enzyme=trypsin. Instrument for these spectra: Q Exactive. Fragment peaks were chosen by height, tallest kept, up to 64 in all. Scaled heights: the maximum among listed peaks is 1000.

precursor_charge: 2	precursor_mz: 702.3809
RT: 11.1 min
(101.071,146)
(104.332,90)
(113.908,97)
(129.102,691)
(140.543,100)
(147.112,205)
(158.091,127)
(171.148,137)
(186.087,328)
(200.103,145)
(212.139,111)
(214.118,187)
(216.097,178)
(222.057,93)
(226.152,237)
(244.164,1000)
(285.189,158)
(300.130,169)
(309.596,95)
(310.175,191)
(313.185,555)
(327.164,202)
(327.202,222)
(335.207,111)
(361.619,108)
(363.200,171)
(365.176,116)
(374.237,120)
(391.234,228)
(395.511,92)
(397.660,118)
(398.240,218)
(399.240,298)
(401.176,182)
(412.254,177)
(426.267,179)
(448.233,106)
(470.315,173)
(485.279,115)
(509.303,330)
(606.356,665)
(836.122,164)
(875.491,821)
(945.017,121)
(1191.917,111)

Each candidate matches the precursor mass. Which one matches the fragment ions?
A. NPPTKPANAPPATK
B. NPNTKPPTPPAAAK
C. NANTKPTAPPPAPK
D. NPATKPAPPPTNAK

NANTKPTAPPPAPK, listed as C. Totals of matched b and y ions: 1 for A, 1 for B, 10 for C and 1 for D.

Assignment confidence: 99%
Assignments:
  147.112 y1
  244.164 y2
  412.254 y4
  509.303 y5
  606.356 y6
  875.491 y9
  186.087 b2
  300.130 b3
  401.176 b4
  448.233 b9^2+
  129.102 y1-H2O
  226.152 y2-H2O
  158.091 a2
  216.097 internal NT
  327.202 internal TKP
  363.200 internal APPP
  398.240 internal KPTA